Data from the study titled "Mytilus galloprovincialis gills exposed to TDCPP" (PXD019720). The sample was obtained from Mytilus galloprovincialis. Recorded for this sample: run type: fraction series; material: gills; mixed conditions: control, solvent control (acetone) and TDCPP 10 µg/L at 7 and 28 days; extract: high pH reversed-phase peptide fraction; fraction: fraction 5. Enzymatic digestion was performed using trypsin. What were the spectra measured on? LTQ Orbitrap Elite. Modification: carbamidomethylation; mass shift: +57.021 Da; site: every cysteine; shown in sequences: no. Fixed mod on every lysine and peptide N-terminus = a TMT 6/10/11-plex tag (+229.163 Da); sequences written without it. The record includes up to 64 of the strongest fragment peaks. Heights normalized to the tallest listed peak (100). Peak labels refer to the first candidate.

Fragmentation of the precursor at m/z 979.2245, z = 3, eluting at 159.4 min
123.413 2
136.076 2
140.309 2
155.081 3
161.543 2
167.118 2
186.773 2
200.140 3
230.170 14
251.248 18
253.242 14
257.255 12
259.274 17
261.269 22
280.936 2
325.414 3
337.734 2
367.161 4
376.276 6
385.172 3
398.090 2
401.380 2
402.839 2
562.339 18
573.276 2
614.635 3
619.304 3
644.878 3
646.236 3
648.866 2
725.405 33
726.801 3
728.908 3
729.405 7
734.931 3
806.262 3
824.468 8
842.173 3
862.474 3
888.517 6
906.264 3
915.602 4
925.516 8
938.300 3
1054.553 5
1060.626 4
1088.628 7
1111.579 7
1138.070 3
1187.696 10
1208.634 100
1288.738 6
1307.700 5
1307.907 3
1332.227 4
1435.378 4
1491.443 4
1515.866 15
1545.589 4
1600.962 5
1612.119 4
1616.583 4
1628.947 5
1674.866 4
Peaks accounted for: imm. Y (136.076), int(PG) (155.081), cleaved tag (230.170), y1 (376.276), int(PGET) (385.172), y3 (562.339), b8²⁺ (644.878), y4 (725.405), y5 (824.468), b4 (888.517), y6 (925.516), y7 (1054.553), b6 (1088.628), y8 (1111.579), b7 (1187.696), y9 (1208.634), b8 (1288.738), y10 (1307.700), b10 (1515.866), a11 (1600.962), b11 (1628.947)
Suggested sequence: GKEDSLVTLNLVPGETVYGEK (prob. 0.99)
Backbone bonds with an ion: 14 of 20
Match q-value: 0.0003